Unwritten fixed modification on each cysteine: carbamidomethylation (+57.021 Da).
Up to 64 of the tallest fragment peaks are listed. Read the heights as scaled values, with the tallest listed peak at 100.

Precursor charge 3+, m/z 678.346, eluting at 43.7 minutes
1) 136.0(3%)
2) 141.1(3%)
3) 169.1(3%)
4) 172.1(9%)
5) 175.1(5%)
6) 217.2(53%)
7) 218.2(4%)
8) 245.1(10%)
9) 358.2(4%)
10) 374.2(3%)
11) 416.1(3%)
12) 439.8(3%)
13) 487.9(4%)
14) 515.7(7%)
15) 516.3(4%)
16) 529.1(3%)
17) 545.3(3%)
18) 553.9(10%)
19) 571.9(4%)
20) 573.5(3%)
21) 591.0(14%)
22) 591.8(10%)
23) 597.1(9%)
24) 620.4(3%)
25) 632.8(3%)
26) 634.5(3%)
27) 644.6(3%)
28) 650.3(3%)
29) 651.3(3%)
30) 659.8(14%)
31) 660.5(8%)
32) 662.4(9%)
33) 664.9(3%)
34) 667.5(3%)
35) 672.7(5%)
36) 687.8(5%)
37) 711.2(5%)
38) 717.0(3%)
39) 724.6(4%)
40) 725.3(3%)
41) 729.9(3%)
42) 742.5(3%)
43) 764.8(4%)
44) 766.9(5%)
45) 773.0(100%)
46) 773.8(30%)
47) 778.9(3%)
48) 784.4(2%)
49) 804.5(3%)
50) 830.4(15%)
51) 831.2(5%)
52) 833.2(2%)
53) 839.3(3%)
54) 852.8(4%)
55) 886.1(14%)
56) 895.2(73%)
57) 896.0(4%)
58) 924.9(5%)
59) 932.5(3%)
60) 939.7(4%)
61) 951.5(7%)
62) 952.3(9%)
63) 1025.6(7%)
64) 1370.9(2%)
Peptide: MIEDPEHRPAGLQALAER (high, 99%)
Modifications: none
Calculated mass: 2032.0160 Da
Backbone bonds with an ion: 8 of 17
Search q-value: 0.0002
Observed mass: 2032.016 Da
Peak assignments: 175.1 is y_1; 1025.6 is y_10; 659.8 is y_12^2; 724.6 is y_13^2; 773.0 is y_14^2; 895.2 is y_16^2; 597.1 is y_16^3; 951.5 is y_17^2; 245.1 is b_2; 374.2 is b_3; 886.1 is y_16-18^2; 217.2 is a_2; 591.0 is y_16-18^3 or y_11^2

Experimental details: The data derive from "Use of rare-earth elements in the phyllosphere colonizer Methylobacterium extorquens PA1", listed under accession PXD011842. The sample was obtained from Methylorubrum extorquens PA1. Peptides were produced with trypsin as the protease. The spectra come from Orbitrap Fusion, and fragmentation was by HCD. Fragment tolerance: 0.5 m/z.